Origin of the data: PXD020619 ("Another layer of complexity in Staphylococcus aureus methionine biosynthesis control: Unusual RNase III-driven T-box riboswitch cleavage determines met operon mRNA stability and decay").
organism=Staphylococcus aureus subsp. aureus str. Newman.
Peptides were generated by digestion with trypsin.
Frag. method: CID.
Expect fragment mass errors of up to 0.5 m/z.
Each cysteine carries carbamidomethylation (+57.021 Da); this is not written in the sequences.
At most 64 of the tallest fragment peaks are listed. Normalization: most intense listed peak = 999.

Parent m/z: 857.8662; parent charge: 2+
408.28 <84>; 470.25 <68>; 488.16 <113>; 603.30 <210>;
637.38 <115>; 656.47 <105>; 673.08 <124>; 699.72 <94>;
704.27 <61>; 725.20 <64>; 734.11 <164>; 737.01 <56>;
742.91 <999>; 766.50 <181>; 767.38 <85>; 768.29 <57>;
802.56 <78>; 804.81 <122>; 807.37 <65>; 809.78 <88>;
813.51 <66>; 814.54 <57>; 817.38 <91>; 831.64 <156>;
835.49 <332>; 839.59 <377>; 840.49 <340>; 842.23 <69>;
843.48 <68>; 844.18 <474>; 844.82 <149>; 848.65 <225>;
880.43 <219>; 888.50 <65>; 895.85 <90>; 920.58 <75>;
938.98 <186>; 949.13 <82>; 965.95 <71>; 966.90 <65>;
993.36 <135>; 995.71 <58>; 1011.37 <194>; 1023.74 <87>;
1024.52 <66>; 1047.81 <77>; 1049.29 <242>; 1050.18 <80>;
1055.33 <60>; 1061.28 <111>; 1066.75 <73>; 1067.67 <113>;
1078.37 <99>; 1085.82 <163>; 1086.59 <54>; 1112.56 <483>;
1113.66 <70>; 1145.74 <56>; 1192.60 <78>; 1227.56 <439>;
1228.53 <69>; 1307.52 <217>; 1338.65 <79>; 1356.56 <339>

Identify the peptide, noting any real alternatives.
TEKEDTMNENDNFK
Match probability: 0.99

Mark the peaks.
408.28 -> y3 | 470.25 -> b4-H2O | 488.16 -> b4 | 603.30 -> b5 | 637.38 -> y5 | 704.27 -> b6 | 742.91 -> y12^2 | 766.50 -> y6 | 767.38 -> y6 13C | 817.38 -> b7-H2O | 835.49 -> b7 | 880.43 -> y7 | 993.36 -> y8-H2O | 1011.37 -> y8 | 1078.37 -> b9 | 1112.56 -> y9 | 1113.66 -> y9 13C | 1192.60 -> b10 | 1227.56 -> y10 | 1228.53 -> y10 13C | 1307.52 -> b11 | 1338.65 -> y11-H2O | 1356.56 -> y11